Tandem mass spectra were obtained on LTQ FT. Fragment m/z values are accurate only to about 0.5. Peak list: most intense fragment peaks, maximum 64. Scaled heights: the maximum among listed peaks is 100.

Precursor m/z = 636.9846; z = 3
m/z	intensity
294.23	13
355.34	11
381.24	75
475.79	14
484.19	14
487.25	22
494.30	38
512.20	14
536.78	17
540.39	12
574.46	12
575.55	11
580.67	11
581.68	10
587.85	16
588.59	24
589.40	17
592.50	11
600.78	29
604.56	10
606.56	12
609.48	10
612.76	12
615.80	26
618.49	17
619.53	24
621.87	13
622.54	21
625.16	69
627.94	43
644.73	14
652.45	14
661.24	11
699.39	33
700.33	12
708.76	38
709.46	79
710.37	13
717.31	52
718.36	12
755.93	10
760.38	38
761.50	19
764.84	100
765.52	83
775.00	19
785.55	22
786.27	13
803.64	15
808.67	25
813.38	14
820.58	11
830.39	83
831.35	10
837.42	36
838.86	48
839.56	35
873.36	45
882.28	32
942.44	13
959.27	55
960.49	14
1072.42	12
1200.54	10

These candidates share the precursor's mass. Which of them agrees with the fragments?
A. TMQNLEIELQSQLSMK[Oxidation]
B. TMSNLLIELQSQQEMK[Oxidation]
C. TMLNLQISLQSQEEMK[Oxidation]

The answer is TMQNLEIELQSQLSMK[Oxidation], option A. Matched b and y ions by option: 18 for A, 3 for B and 3 for C.

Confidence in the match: very high
Peak assignments: 294.23 y2, 355.34 y6^2+, 381.24 y3, 475.79 y8^2+, 494.30 y4, 536.78 b9^2+, 540.39 y9^2+, 600.78 b10^2+, 661.24 y11^2+, 699.39 b12-18^2+ or b6-18, 708.76 b12^2+, 709.46 y6, 710.37 y6 13C, 717.31 b6, 718.36 b6 13C, 755.93 b13-18^2+, 764.84 b13^2+, 775.00 y13^2+, 808.67 b14^2+, 813.38 b7-17, 830.39 b7, 831.35 b7 13C, 837.42 y7, 838.86 y14^2+, 1200.54 b10